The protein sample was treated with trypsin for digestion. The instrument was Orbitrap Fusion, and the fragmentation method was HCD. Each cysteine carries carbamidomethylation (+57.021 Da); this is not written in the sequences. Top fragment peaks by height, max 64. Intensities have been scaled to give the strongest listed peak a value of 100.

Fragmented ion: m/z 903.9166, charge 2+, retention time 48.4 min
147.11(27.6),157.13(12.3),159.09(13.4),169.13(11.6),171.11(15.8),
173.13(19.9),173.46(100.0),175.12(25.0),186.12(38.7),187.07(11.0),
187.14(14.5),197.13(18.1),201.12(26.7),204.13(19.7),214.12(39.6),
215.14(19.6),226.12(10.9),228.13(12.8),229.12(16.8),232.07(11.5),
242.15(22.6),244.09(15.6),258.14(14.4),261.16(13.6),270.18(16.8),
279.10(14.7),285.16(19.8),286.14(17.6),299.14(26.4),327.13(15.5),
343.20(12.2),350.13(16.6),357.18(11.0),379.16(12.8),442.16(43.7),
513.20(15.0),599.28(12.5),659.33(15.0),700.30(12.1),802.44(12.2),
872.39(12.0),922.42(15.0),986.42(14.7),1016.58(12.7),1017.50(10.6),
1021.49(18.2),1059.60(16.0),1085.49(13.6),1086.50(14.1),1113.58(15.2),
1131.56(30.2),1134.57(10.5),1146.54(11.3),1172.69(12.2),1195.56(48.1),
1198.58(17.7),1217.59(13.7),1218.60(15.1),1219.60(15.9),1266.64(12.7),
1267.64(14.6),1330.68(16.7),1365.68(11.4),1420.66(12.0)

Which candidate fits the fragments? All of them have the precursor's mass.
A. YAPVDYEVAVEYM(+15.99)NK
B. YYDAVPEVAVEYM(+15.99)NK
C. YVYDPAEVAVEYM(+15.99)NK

Answer: B, YYDAVPEVAVEYM(+15.99)NK. Number of matched b and y ions: 3 for A, 8 for B and 3 for C.

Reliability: 99%
Explained peaks: 147.11 (y1), 261.16 (y2), 700.30 (y5), 1195.56 (y10), 1365.68 (y12), 327.13 (b2), 442.16 (b3), 513.20 (b4), 1131.56 (y10-CH4SO), 299.14 (a2)
Apparently also in the isolation window: SYQVIAESSALPAVCGR/2 at m/z 904.45, with 175.12 (y1), 379.16 (b3), 659.33 (y6), 1217.59 (y12), 1330.68 (y13)